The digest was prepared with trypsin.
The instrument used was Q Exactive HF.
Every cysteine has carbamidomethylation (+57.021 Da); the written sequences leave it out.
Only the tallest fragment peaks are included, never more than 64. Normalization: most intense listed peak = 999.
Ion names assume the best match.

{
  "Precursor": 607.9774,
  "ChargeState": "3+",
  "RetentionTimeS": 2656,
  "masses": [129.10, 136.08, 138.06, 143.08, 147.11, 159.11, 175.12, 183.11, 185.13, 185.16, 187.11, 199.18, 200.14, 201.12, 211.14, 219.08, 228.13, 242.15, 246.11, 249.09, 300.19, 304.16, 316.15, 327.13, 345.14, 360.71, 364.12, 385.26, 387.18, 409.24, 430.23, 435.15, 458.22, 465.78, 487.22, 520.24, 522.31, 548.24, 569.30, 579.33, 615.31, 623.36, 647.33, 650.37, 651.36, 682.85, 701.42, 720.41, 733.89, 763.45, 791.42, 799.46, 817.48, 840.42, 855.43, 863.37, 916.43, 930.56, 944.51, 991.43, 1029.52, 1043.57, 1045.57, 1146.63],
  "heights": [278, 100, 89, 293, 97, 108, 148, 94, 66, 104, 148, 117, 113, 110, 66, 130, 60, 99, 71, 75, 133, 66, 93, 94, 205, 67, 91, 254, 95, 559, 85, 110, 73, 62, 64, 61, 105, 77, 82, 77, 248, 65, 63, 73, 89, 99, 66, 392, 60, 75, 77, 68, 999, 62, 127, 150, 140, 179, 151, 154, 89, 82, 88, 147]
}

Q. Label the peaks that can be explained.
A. 175.12: y1, 385.26: y3, 522.31: y4, 623.36: y5, 720.41: y6, 360.71: y6^2, 409.24: y7^2, 930.56: y8, 465.78: y8^2, 1045.57: y9, 1146.63: y10, 647.33: y11^2, 682.85: y12^2, 840.42: y15^2, 143.08: b2, 345.14: b4, 458.22: b5, 799.46: y7-18, 327.13: b4-18, 430.23: a5, 185.13: internal IA, 211.14: internal LP, 219.08: internal AM[Oxidation], 249.09: internal M[Oxidation]T, 316.15: internal SDI, 364.12: internal M[Oxidation]TD, 387.18: internal ASDI, 435.15: internal AM[Oxidation]TD

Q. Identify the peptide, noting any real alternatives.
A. AASDIAM[Oxidation]TDLPPTHPIR
How sure: 99%
Likely also present: SVLVSDPVDER (2+, m/z 608.31): 187.11: b2, 300.19: b3, 304.16: y2, 615.31: y5, 916.43: y8, 1029.52: y9